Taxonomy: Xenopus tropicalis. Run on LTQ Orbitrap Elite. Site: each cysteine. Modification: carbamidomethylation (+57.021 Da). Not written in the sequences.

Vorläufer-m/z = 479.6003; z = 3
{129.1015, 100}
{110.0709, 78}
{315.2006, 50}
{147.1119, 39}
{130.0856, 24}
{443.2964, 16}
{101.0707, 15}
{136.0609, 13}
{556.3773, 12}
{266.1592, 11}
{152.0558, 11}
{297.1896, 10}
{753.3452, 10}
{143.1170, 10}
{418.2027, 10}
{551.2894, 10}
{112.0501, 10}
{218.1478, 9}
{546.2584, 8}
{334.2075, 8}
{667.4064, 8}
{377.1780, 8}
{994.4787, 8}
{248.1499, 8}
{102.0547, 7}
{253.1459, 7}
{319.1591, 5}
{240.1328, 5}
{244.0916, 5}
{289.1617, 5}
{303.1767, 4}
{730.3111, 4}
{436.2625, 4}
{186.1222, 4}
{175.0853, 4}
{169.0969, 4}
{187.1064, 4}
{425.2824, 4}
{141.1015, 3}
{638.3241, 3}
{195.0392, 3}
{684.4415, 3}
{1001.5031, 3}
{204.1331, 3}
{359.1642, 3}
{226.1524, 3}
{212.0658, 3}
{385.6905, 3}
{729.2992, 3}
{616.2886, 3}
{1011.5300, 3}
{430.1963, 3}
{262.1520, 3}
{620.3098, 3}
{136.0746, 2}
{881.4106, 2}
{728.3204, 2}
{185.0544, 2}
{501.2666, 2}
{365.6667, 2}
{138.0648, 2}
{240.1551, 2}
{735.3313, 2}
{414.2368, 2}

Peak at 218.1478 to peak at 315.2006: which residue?
Delta = 97.0528; match: proline (P) (residue mass 97.0528).

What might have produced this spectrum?
HKGLDSN[Deamidated]QLKPAK
Confidence in the match: 99%

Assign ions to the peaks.
y1: 147.1119
y2: 218.1478
y3: 315.2006
y4: 443.2964
y5: 556.3773
y6: 684.4415
y9: 1001.5031
y9++: 501.2666
b2: 266.1592
b4: 436.2625
b5: 551.2894
b6: 638.3241
b7: 753.3452
b7++: 377.1780
b8: 881.4106
b9: 994.4787
y1-H2O: 129.1015
y1-NH3: 130.0856
y3-H2O: 297.1896
y4-H2O: 425.2824
y6-NH3: 667.4064
y6-NH3++: 334.2075
b2-H2O: 248.1499
b6-H2O: 620.3098
b7-H2O: 735.3313
int(PA-CO): 141.1015
int(PA): 169.0969
int(KG): 186.1222
int(KP): 226.1524
int(N[Deamidated]Q): 244.0916
int(KGLD): 414.2368
Imm-Q: 101.0707
Imm-H: 110.0709

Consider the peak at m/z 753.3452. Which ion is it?
It is b7 at m/z 753.3452: the first 7 residues (HKGLDSN), charge 1+.

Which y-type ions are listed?
y1, y2, y3, y4, y5, y6 and y9.

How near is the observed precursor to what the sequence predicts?
Calculated m/z 479.6001 implies an error of +0.5 ppm.